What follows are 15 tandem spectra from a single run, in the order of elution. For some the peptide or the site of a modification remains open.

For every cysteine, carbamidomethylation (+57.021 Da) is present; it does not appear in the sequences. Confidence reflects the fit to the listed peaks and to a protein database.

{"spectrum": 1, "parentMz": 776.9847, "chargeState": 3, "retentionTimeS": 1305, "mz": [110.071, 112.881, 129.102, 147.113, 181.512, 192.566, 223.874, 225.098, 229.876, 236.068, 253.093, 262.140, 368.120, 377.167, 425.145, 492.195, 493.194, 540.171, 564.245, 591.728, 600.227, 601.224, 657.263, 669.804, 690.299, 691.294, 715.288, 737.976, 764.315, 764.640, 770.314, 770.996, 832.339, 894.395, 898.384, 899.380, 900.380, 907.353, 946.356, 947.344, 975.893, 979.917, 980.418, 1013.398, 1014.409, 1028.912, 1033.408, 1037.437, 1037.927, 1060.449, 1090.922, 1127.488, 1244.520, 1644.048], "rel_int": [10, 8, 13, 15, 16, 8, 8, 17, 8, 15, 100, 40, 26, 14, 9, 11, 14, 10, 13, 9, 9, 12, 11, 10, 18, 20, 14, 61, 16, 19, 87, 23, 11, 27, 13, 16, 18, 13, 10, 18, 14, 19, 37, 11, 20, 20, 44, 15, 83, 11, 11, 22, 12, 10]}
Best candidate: MSGGRFDFDDGGAYCGGWEGGK at M+3 60%
Peak annotations:
129.102 → y1-H2O
147.113 → y1
657.263 → b13^2
770.314 → precursor-NH3^3
832.339 → y8-H2O
898.384 → b8
899.380 → b8 isotope
900.380 → b8 2nd isotope
1013.398 → b9
1014.409 → b9 isotope

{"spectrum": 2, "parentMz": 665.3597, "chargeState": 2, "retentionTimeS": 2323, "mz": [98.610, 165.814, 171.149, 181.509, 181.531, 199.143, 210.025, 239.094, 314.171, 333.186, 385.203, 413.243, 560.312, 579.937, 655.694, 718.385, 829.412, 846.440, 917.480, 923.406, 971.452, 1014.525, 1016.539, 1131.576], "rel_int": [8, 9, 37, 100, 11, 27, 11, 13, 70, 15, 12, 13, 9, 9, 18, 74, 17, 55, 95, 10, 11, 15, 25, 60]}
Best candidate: VVDVAQGTQVTGR 99%
Mods: none
Calculated mass: 1328.7048 Da
Protein: Proliferation-associated protein 2G4 (PA2G4, Q9UQ80)
Protein positions: 126-138
Peak annotations:
171.149 → a2
199.143 → b2
314.171 → b3
333.186 → y3
413.243 → b4
560.312 → y5
718.385 → y7
829.412 → y8-NH3
846.440 → y8
917.480 → y9
1016.539 → y10
1131.576 → y11

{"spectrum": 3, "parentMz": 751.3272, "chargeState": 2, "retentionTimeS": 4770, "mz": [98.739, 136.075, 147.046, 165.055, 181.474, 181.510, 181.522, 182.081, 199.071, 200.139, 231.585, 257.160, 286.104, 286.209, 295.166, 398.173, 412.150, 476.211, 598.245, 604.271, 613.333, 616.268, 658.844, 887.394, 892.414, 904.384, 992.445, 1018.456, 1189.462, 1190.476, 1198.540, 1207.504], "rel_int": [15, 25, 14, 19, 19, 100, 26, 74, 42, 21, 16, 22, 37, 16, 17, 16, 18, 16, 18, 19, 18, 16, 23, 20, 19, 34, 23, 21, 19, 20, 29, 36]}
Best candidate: DTSPGSAYQEGGGLY 85%
Mods: none
Calculated mass: 1500.6369 Da
Protein: 26S proteasome non-ATPase regulatory subunit 1 (PSMD1, Q99460)
Protein positions: 430-444
Peak annotations:
136.075 → immonium Y
182.081 → y1
199.071 → b2-H2O
286.104 → b3-H2O
295.166 → y2
598.245 → b7-H2O
604.271 → internal PGSAYQ
616.268 → b7
1189.462 → b13-H2O
1190.476 → b13-NH3
1198.540 → y12
1207.504 → b13

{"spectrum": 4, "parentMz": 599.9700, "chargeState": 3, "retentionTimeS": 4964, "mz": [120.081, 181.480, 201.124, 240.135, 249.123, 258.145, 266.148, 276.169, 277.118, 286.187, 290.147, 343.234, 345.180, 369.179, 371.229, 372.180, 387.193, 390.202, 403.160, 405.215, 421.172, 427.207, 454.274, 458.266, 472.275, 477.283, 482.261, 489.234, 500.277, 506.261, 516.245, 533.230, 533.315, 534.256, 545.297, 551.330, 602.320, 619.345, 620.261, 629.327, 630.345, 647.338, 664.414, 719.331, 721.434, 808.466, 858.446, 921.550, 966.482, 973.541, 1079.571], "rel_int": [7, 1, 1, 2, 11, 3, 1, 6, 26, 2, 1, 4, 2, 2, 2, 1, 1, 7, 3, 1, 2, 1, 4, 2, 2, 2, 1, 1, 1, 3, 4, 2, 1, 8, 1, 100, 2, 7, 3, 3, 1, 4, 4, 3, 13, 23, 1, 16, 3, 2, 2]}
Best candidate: AAFHPTMPLIVSGADDR 85%
Mods: none
Calculated mass: 1796.8880 Da
Protein: Coatomer subunit alpha (COPA, P53621)
Protein positions: 211-227
Peak annotations:
120.081 → immonium F
290.147 → b3
427.207 → b4
533.230 → y5
620.261 → y6
719.331 → y7
966.482 → b9
1079.571 → b10

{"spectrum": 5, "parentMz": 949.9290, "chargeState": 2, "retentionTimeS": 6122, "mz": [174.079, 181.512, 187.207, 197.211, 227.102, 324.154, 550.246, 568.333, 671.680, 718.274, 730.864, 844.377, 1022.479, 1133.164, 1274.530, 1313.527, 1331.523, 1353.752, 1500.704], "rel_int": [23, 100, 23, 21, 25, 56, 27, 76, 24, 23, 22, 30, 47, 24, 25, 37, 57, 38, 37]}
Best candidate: IGEEQSAEDAEDGPPELL 60%
Peak annotations:
324.154 → internal PPE
568.333 → y5
844.377 → b8
1313.527 → b13-H2O
1331.523 → b13

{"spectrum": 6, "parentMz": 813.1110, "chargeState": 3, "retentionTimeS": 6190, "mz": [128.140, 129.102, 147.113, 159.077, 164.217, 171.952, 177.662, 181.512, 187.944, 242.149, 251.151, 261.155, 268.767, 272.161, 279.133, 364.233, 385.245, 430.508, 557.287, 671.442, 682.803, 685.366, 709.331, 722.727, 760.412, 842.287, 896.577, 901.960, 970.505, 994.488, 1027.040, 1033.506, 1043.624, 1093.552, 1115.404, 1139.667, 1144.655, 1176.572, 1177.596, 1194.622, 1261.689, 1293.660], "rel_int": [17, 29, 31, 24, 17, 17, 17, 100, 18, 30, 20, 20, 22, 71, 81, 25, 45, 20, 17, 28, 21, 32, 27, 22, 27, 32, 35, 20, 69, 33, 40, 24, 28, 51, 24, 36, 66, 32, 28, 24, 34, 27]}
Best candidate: SALILHDDEVTVTEDKINALIK 99%
Mods: none
Calculated mass: 2436.3112 Da
Protein: Large ribosomal subunit protein P1 (RPLP1, P05386)
Protein positions: 12-33
Peak annotations:
129.102 → y1-H2O
147.113 → y1
159.077 → b2
251.151 → internal LH
272.161 → b3
364.233 → internal ILH
385.245 → b4
671.442 → y6
722.727 → y19^3
901.960 → y16^2
970.505 → y17^2
994.488 → b9
1027.040 → y18^2
1043.624 → y9
1093.552 → b10
1144.655 → y10
1176.572 → b11-H2O
1194.622 → b11
1293.660 → b12

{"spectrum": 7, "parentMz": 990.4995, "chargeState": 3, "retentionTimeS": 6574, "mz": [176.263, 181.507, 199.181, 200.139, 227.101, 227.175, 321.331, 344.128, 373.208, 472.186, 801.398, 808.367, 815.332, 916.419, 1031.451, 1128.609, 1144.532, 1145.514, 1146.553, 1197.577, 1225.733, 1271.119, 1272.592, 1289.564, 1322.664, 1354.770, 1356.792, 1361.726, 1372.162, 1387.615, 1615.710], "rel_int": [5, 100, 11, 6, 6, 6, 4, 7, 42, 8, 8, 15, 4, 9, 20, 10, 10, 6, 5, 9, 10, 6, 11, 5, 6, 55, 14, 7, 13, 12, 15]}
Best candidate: LLTTFPRPVTVEPMDQLDDEEGLPEK 90%
Mods: none
Calculated mass: 2968.4740 Da
Protein: Non-POU domain-containing octamer-binding protein (NONO, Q15233)
Protein positions: 214-239
Peak annotations:
199.181 → a2
227.101 → internal EP
227.175 → b2
344.128 → internal PMD
373.208 → y3
472.186 → internal PMDQ
801.398 → y7
808.367 → y14^2
916.419 → y8
1031.451 → y9
1144.532 → y10
1197.577 → y21^2
1225.733 → b11
1271.119 → y22^2
1272.592 → y11
1354.770 → b12
1372.162 → y24^2
1387.615 → y12
1615.710 → y14

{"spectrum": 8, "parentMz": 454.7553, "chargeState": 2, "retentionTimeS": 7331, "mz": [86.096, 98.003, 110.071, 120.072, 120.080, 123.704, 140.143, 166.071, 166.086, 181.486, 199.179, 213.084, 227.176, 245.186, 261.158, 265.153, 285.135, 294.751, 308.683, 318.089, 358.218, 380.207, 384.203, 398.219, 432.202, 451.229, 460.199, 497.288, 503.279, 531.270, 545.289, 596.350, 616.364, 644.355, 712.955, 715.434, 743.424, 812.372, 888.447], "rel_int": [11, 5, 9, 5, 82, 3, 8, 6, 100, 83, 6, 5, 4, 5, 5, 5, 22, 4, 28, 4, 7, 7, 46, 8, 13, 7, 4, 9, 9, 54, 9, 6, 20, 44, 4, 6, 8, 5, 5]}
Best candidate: VFHFLVF 90%
Mods: none
Calculated mass: 907.4956 Da
Protein: Large ribosomal subunit protein mL37 (MRPL37, Q9BZE1)
Protein positions: 351-357
Peak annotations:
86.096 → immonium L/I
110.071 → immonium H
120.080 → immonium F
166.086 → y1
261.158 → internal FL
265.153 → y2
285.135 → internal FH
384.203 → b3
398.219 → internal HFL
432.202 → internal FHF
497.288 → internal HFLV
503.279 → a4
531.270 → b4
545.289 → internal FHFL
616.364 → a5
644.355 → b5
743.424 → b6

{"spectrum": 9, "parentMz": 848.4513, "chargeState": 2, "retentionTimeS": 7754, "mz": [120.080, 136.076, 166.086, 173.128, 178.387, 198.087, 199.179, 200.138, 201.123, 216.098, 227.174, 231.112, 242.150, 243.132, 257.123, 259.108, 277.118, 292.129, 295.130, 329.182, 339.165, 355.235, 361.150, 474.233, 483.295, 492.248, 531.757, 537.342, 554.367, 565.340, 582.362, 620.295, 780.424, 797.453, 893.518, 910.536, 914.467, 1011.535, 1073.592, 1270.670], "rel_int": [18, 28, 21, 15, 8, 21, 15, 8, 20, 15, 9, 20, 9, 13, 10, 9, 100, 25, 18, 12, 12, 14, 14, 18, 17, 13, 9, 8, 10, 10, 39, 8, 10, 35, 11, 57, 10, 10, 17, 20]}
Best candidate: LLQQVSQIYQSIEF 99%
Mods: none
Calculated mass: 1694.8879 Da
Protein: Eukaryotic translation initiation factor 3 subunit A (EIF3A, Q14152)
Protein positions: 439-452
Peak annotations:
120.080 → immonium F
136.076 → immonium Y
166.086 → y1
173.128 → internal SI-CO
198.087 → internal SQ-H2O
199.179 → a2
201.123 → internal SI
216.098 → internal SQ
227.174 → b2
242.150 → internal LQ
243.132 → internal IE
257.123 → internal QQ
277.118 → y2-H2O
292.129 → internal YQ
295.130 → y2
329.182 → internal SQI
355.235 → b3
483.295 → b4
492.248 → internal SQIY
554.367 → a5
565.340 → b5-NH3
582.362 → b5
780.424 → b7-NH3
797.453 → b7
893.518 → b8-NH3
910.536 → b8
1073.592 → b9
1270.670 → b11-H2O

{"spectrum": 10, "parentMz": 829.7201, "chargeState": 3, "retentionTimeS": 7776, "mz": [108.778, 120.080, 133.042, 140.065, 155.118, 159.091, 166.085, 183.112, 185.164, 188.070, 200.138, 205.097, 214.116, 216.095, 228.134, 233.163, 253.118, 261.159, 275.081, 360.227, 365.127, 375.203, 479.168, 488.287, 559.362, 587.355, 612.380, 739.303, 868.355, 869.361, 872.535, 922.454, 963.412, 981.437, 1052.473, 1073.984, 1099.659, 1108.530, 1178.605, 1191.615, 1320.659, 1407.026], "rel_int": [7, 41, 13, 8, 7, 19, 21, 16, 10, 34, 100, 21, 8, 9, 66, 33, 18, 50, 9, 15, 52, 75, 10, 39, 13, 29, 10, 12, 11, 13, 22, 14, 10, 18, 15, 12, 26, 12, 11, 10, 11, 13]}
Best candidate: LFVGGLNFNTDEQALEDHFSSF 90%
Mods: none
Calculated mass: 2486.1390 Da
Protein: RNA-binding protein 3 (RBM3, P98179)
Protein positions: 8-29
Peak annotations:
120.080 → immonium F
166.085 → y1
214.116 → internal VGG
228.134 → internal GGL
233.163 → a2
253.118 → y2
261.159 → b2
360.227 → b3
375.203 → internal LNF
559.362 → a6
587.355 → b6
739.303 → y6
868.355 → y7
963.412 → y8-H2O
981.437 → y8
1052.473 → y9
1178.605 → b11

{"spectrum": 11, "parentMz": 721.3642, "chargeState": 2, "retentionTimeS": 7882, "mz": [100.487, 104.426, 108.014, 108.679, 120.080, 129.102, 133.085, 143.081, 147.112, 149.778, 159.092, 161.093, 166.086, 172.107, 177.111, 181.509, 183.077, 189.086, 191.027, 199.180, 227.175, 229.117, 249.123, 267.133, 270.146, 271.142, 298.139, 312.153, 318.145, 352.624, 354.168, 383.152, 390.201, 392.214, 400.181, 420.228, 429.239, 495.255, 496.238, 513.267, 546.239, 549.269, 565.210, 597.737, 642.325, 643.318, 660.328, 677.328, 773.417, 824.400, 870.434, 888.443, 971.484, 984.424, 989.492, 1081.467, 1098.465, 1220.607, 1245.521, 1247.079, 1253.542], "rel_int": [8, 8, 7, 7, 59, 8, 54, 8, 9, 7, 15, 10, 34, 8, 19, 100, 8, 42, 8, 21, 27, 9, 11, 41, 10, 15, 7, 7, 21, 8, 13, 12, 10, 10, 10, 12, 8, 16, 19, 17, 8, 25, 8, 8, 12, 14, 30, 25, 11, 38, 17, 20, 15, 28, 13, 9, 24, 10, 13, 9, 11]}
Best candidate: QAAELFLDTVSTF 99%
Mods: none
Calculated mass: 1440.7137 Da
Protein: 26S proteasome non-ATPase regulatory subunit 6 (PSMD6, Q15008)
Protein positions: 196-208
Peak annotations:
120.080 → immonium F
166.086 → y1
172.107 → a2
183.077 → b2-NH3
249.123 → y2-H2O
267.133 → y2
271.142 → b3
354.168 → y3
383.152 → b4-NH3
390.201 → internal ELF
400.181 → b4
495.255 → b5-H2O
496.238 → b5-NH3
513.267 → b5
642.325 → b6-H2O
660.328 → b6
773.417 → b7
870.434 → b8-H2O
888.443 → b8
971.484 → b9-H2O
989.492 → b9

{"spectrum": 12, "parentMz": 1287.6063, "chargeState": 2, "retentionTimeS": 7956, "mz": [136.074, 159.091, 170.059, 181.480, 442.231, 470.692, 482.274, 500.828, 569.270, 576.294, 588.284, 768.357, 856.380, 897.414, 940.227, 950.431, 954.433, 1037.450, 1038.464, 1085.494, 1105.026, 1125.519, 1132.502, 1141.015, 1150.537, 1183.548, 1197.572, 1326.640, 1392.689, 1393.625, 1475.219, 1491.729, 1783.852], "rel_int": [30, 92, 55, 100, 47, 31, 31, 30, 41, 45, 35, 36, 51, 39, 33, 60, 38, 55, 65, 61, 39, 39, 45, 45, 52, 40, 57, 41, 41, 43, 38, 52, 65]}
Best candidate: WPGSSLYYEVEILSHDSTSQLY 90%
Mods: none
Calculated mass: 2573.1962 Da
Protein: Delta(14)-sterol reductase LBR (LBR, Q14739)
Protein positions: 16-37
Peak annotations:
136.074 → immonium Y
159.091 → immonium W
442.231 → internal PGSSL
950.431 → y8
954.433 → b8
1037.450 → y9
1150.537 → y10
1392.689 → y12
1491.729 → y13
1783.852 → y15

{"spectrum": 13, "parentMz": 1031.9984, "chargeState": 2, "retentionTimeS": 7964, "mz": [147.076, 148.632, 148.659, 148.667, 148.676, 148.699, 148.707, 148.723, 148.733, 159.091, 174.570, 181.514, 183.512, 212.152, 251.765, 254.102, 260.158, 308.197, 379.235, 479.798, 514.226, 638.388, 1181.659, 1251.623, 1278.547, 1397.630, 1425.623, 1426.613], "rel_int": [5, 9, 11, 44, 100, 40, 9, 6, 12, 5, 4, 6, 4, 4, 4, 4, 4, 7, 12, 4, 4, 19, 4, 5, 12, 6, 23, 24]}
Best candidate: FSEAEHWLDYFPPLAIQ 85%
Mods: none
Calculated mass: 2061.9836 Da
Protein: Leucine--tRNA ligase, cytoplasmic (LARS1, Q9P2J5)
Protein positions: 174-190
Peak annotations:
147.076 → y1
159.091 → immonium W
260.158 → y2
638.388 → y6
1278.547 → b10
1425.623 → b11

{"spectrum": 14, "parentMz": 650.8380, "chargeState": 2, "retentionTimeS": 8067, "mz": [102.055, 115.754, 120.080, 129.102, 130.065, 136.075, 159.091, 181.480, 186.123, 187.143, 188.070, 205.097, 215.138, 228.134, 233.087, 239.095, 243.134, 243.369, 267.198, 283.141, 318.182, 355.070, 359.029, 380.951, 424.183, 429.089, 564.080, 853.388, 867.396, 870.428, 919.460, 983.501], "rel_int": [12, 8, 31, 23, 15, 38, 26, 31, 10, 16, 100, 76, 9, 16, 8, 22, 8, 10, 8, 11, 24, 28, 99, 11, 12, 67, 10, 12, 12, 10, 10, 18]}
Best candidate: VGAVAGNDWLIW 85%
Mods: none
Calculated mass: 1299.6612 Da
Protein: Nucleoporin Nup37 (NUP37, Q8NFH4)
Protein positions: 224-235
Peak annotations:
129.102 → a2
159.091 → immonium W
205.097 → y1
228.134 → b3
318.182 → y2
853.388 → b9-NH3
870.428 → b9
983.501 → b10

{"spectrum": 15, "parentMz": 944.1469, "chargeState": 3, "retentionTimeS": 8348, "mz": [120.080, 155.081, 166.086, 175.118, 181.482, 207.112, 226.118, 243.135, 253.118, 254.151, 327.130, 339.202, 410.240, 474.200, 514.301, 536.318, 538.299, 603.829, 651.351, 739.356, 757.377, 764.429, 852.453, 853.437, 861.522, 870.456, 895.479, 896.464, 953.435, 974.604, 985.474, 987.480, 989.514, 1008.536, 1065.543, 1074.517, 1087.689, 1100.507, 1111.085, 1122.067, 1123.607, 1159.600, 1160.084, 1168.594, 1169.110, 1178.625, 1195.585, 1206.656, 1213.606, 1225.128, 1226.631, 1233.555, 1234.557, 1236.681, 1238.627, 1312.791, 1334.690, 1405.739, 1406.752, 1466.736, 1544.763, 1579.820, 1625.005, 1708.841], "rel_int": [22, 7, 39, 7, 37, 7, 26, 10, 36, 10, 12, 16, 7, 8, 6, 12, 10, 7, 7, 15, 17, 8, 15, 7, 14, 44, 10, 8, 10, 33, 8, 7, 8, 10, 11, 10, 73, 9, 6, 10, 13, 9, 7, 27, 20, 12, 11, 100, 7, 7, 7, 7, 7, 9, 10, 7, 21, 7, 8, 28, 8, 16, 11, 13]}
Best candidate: EEGKAEIIPGVLFIDEVHMLDIESF 90%
Mods: none
Calculated mass: 2829.4146 Da
Protein: RuvB-like 2 (RUVBL2, Q9Y230)
Protein positions: 285-309
Peak annotations:
120.080 → immonium F
166.086 → y1
253.118 → y2
254.151 → internal PGV
514.301 → internal PGVLF
739.356 → b7-H2O
757.377 → b7
852.453 → b8-H2O
853.437 → b8-NH3
870.456 → b8
1111.085 → b20^2
1123.607 → b11
1159.600 → b21-H2O^2
1160.084 → b21-NH3^2
1168.594 → b21^2
1225.128 → b22^2
1236.681 → b12

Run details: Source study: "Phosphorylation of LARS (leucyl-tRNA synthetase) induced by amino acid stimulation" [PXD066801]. Organism(s): Homo sapiens. The study asks which post-translational modifications leucyl-tRNA synthetase (LARS) acquires when cells are stimulated with amino acids, linked to its lysosomal, mTORC1-activating role. FLAG-tagged LARS expressed in HEK293T cells was affinity-purified after 24 h amino acid starvation or after 1 h amino acid restimulation, and the LARS gel band was analysed for phosphorylation. Sample details: strain: HEK293T; material: cells; genotype: overexpression of FLAG-tagged LARS; extract: anti-FLAG affinity purification, in-gel digest of LARS band. The sample was digested using trypsin. Acquisition was done on Orbitrap Eclipse.